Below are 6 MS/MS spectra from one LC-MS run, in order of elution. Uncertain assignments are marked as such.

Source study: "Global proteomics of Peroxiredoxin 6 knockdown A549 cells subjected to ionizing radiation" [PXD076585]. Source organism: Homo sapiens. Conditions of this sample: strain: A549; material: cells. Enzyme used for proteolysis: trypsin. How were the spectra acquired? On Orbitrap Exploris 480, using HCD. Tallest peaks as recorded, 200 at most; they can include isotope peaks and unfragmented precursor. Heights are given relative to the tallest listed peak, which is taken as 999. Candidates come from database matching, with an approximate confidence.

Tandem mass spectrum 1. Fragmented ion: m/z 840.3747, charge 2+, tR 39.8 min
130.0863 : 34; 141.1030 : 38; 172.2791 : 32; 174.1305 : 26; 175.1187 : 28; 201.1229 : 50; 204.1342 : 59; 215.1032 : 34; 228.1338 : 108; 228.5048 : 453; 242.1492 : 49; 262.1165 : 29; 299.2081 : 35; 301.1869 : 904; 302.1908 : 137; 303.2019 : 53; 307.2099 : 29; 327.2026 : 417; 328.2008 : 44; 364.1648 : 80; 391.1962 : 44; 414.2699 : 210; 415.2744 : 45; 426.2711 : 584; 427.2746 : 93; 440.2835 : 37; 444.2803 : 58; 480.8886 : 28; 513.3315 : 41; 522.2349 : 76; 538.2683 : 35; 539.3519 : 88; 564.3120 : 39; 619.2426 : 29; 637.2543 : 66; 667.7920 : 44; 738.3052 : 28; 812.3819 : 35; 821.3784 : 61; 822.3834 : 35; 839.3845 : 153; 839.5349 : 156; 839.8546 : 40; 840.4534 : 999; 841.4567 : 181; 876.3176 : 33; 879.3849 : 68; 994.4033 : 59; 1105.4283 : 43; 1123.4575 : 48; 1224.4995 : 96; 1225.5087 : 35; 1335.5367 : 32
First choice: unidentified

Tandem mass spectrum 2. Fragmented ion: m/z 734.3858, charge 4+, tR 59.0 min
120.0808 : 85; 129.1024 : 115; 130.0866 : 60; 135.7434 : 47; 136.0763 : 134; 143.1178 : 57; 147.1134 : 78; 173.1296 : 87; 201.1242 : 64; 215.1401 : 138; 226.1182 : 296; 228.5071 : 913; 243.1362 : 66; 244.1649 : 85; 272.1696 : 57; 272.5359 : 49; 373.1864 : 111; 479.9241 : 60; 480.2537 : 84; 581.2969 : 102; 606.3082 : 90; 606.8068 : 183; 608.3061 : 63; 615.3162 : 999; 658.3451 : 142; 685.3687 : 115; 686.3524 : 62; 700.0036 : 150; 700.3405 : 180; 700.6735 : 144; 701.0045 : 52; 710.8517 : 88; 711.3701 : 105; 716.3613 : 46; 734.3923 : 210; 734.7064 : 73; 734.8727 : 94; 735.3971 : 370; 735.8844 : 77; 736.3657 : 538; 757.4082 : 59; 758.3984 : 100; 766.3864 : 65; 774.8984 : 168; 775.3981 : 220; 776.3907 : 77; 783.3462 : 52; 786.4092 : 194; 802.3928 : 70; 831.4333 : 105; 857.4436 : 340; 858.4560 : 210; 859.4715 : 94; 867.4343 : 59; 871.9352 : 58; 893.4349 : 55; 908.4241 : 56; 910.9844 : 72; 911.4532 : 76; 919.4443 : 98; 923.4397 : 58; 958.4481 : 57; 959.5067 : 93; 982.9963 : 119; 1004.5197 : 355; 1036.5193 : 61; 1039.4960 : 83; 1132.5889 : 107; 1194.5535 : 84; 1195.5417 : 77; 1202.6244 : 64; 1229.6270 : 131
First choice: KNHEEEVK[Carbamidomethyl]GLQAQIASSGLTVEVDAPK (prob. 0.15) / KNH[Carbamidomethyl]EEEVKGLQAQIASSGLTVEVDAPK (prob. 0.10) / KNHEEE[Carbamidomethyl]VKGLQAQIASSGLTVEVDAPK (prob. 0.05) / KNHE[Carbamidomethyl]EEVKGLQAQIASSGLTVEVDAPK (prob. 0.05) / something else (prob. 0.65)
The doubt is over which residue is modified.
What each peak is under the best match: y1 = 147.11, y2 = 244.16, y6 = 658.35, y7 = 757.41, y12 = 1202.62, y17++ = 857.44, b12++ = 710.85, b13++ = 774.90, b14++ = 831.43, y1-H2O = 129.10, y1-NH3 = 130.09, y14-NH3++ = 685.37, b2-NH3 = 226.12, b13-NH3++ = 766.39, b13++ isotope = 775.40

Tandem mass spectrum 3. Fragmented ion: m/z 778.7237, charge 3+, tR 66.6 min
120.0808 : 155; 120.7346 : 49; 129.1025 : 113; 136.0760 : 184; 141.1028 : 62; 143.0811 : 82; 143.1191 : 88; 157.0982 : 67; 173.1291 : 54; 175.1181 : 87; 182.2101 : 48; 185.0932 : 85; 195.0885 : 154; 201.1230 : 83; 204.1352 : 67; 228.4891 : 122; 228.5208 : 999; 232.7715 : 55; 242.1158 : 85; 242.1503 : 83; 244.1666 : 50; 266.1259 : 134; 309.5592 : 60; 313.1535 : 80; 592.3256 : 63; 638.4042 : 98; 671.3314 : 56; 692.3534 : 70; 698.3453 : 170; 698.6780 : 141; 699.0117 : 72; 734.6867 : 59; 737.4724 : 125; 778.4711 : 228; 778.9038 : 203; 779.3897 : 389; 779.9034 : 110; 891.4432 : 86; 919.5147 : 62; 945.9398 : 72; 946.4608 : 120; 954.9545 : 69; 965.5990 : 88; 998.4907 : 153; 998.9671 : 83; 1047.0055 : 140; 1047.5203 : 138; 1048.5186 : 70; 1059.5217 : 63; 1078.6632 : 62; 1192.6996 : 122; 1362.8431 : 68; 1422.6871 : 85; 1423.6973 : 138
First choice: AAVPSGASTGIYEALELRDND[Carbamidomethyl]K (prob. 0.10) / AAVPSGASTGIYEALELRD[Carbamidomethyl]NDK (prob. 0.10) / AAVPSGASTGIYEALE[Carbamidomethyl]LRDNDK (prob. 0.10) / AAVPSGASTGIYEALELRDNDK[Carbamidomethyl] (prob. 0.05) / something else (prob. 0.65)
The doubt is over which residue is modified.
What each peak is under the best match: y7 = 946.46, y8 = 1059.52, y11 = 1422.69, y17++ = 954.95, y18++ = 998.49, y19++ = 1047.01, y19+++ = 698.35, b2 = 143.08, b3 = 242.15, y1-H2O = 129.10, imm. Y = 136.08, y19+++ isotope = 698.68, y19+++ 2nd isotope = 699.01, y11 isotope = 1423.70

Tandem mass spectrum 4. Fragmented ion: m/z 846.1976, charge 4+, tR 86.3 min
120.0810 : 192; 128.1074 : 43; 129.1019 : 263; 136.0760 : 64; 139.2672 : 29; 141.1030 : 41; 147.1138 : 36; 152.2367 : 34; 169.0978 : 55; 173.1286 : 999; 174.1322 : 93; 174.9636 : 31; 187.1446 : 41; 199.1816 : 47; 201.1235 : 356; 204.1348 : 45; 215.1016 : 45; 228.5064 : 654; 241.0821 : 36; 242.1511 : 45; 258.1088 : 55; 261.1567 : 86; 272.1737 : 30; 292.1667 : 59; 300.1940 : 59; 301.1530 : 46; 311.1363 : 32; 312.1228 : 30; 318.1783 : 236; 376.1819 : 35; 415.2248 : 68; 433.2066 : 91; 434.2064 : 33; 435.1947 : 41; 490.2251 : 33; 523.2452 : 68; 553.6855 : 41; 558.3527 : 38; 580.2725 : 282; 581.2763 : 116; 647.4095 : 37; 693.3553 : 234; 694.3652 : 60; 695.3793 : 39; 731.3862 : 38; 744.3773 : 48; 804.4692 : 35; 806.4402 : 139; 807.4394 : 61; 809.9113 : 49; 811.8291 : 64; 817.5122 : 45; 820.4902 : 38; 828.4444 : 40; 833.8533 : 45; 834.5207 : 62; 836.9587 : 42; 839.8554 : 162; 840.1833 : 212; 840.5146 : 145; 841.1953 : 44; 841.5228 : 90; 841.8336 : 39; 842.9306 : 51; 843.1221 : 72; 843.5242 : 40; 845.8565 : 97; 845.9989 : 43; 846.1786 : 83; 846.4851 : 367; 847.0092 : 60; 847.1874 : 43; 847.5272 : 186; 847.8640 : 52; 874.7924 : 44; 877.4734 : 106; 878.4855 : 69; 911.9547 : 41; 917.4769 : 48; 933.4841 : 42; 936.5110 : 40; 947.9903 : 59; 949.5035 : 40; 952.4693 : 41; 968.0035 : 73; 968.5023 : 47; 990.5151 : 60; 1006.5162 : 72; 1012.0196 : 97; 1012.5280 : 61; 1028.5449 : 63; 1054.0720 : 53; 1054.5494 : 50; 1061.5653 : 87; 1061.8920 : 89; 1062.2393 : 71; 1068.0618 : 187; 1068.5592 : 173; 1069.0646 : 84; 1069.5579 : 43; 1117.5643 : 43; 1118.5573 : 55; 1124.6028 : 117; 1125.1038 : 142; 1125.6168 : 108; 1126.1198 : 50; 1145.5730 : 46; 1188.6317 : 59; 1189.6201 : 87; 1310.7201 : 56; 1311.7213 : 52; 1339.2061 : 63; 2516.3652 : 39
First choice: SIVDYKPNLDLLEQQHQLIQEALIFDNK[Carbamidomethyl] (prob. 0.35) / SIVDYKPNLDLLEQQHQLIQEALIFD[Carbamidomethyl]NK (prob. 0.25) / something else (prob. 0.40)
The doubt is over which residue is modified.
What each peak is under the best match: y1 = 204.13, y2 = 318.18, y3 = 433.21, y4 = 580.27, y5 = 693.36, y6 = 806.44, y7 = 877.47, y8 = 1006.52, b2 = 201.12, b3 = 300.19, b4 = 415.22, b8 = 917.48, b10 = 1145.57, b18++ = 1068.06, b19++ = 1124.60, b20++ = 1188.63, y2-NH3 = 301.15, y9-NH3 = 1117.56, a2 = 173.13, int(VD) = 215.10, int(QL) = 242.15, int(EQ) = 258.11, int(YK) = 292.17, imm. F = 120.08, imm. Y = 136.08, a2 isotope = 174.13, y3 isotope = 434.21, y4 isotope = 581.28, y5 isotope = 694.37, y6 isotope = 807.44, b18++ isotope = 1068.56, b18++ 2nd isotope = 1069.06, b18++ 3rd isotope = 1069.56, b19++ isotope = 1125.10

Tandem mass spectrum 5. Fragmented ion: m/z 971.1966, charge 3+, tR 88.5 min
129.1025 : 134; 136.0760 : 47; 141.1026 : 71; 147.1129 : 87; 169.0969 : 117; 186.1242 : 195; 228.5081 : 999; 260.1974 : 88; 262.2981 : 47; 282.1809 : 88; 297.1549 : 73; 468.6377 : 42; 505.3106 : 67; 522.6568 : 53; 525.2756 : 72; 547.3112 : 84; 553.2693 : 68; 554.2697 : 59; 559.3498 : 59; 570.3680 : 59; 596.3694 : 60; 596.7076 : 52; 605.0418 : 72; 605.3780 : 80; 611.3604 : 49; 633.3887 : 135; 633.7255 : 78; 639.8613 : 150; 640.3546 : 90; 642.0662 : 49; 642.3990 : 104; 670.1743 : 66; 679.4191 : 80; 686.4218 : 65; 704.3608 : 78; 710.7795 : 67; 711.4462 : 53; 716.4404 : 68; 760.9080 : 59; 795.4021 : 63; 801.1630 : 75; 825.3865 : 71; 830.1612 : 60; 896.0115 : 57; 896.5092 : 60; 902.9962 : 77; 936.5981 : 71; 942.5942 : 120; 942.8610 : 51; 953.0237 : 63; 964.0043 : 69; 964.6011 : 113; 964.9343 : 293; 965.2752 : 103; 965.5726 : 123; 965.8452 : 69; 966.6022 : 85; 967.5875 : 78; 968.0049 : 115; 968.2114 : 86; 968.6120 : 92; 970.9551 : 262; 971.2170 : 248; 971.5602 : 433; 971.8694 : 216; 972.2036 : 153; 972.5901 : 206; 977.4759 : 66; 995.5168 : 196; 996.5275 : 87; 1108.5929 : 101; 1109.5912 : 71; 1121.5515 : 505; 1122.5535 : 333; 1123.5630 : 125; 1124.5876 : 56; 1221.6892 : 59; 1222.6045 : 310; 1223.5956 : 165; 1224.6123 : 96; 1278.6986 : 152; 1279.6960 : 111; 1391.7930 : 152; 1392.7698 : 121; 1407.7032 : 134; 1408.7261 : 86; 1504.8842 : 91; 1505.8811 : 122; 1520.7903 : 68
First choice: SALSGHLETVILGLLK[Carbamidomethyl]TPAQYDASELK (prob. 0.90)
Elemental formula: C130H215N33O42
Mass error: -0.8 ppm
What each peak is: y1 = 147.11, y2 = 260.20, y5 = 547.31, y7 = 825.39, y10 = 1121.55, y11 = 1222.60, y12 = 1407.70, y12++ = 704.36, y13 = 1520.79, y13++ = 760.91, b6 = 553.27, b8 = 795.40, b10 = 995.52, b11 = 1108.59, b12 = 1221.69, b13 = 1278.70, b13++ = 639.86, b14 = 1391.79, b15 = 1504.88, b17++ = 896.01, y1-H2O = 129.10, a6 = 525.28, int(PAQ) = 297.15, imm. Y = 136.08, b17++ isotope = 896.51, b10 isotope = 996.53, b11 isotope = 1109.59, y10 isotope = 1122.55, y10 2nd isotope = 1123.56, b13 isotope = 1279.70, b15 isotope = 1505.88

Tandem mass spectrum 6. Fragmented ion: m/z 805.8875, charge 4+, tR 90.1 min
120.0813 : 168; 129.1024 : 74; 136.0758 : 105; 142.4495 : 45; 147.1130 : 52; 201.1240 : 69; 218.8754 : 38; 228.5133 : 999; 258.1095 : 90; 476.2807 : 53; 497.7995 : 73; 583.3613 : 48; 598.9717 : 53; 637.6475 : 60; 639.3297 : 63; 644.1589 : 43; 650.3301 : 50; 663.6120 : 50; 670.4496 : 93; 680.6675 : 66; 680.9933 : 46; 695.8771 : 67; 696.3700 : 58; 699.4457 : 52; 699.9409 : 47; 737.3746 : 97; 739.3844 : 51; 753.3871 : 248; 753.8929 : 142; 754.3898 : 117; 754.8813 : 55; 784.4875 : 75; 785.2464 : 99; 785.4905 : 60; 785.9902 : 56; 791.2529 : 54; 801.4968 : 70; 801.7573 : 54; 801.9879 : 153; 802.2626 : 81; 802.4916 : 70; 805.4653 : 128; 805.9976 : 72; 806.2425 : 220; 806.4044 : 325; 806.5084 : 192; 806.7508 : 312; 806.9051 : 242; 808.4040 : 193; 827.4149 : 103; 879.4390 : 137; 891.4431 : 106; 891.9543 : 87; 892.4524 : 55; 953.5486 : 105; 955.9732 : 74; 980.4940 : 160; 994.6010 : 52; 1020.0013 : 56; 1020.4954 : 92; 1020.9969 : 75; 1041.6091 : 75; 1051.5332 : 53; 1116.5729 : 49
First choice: DIK[Carbamidomethyl]EKLC[Carbamidomethyl]YVALDFEQEMATAASSSSLEK (prob. 0.10) / DIKEK[Carbamidomethyl]LC[Carbamidomethyl]YVALDFEQEMATAASSSSLEK (prob. 0.10) / D[Carbamidomethyl]IKEKLC[Carbamidomethyl]YVALDFEQEMATAASSSSLEK (prob. 0.05) / something else (prob. 0.75)
The doubt is over which residue is modified.
What each peak is under the best match: y1 = 147.11, y4 = 476.28, y6 = 650.33, y7 = 737.37, y8 = 808.40, y9 = 879.44, y10 = 980.49, y11 = 1051.53, b10++ = 639.33, b11++ = 695.88, b12++ = 753.39, b14++ = 891.44, b16++ = 1020.00, y1-H2O = 129.10, a2 = 201.12, imm. F = 120.08, imm. Y = 136.08, b12++ isotope = 753.89, b12++ 2nd isotope = 754.39, b16++ isotope = 1020.50, b16++ 2nd isotope = 1021.00